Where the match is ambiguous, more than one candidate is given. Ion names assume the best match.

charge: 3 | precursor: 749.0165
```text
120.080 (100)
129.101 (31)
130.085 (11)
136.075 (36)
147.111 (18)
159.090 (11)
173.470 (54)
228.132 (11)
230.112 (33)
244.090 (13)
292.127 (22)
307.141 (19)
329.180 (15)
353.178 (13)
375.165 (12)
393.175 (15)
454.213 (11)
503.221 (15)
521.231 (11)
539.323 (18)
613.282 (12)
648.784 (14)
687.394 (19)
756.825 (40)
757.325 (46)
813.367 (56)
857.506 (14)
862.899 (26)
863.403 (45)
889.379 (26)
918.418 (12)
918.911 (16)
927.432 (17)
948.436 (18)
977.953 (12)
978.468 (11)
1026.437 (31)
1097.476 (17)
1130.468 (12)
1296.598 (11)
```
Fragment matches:
* 147.111 = y1 +K
* 307.141 = y2 +C[Carbamidomethyl]
* 454.213 = y3 +F
* 889.379 = y7
* 1026.437 = y8 +H
* 1097.476 = y9 +A
* 648.784 = y11^2 +AQ
* 756.825 = y13^2 +SE
* 813.367 = y14^2 +L
* 862.899 = y15^2 +V
* 292.127 = b3 +SGF
* 393.175 = b4 +T
* 521.231 = b5 +Q
* 129.101 = y1-H2O
* 130.085 = y1-NH3
* 918.418 = y16-NH3^2
* 375.165 = b4-H2O
* 503.221 = b5-H2O
* 228.132 = int. QV
* 230.112 = int. TQ
* 329.180 = int. TQV
* 120.080 = immonium F
* 136.075 = immonium Y
* 757.325 = y13^2 iso1
* 863.403 = y15^2 iso1
Best candidate: SGFTQVLSEAQAHGYSQFC[Carbamidomethyl]K
Certainty: 99%
Other candidates: none found
PTMs: carbamidomethylation on C19
Theoretical neutral mass: 2244.0270 Da
Precursor mass error: +0.3 ppm
Matched intensity: 73%
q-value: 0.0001
From protein: N-acetyl-D-glucosamine kinase (H4Q32_001197, A0ABQ8MJ84)
Protein's organism: Labeo rohita
Residues the ladder does not order: S1-F3, S8-E9, A10-Q11, G14-Q17

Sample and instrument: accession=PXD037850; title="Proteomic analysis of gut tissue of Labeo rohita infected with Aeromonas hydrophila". This one is from Labeo rohita. SDS lysis, FASP trypsin digestion, C18 tip cleanup; 1 ug peptides on Easy-nLC 1200 with Orbitrap Fusion, 120 min gradient, DDA, label-free quantification. Sample conditions: material: intestine tissue; treatment: vehicle (PBS injection); time: 48 hours post infection. The peptides result from digestion with trypsin. Precursors were fragmented using HCD; instrument: Orbitrap Fusion.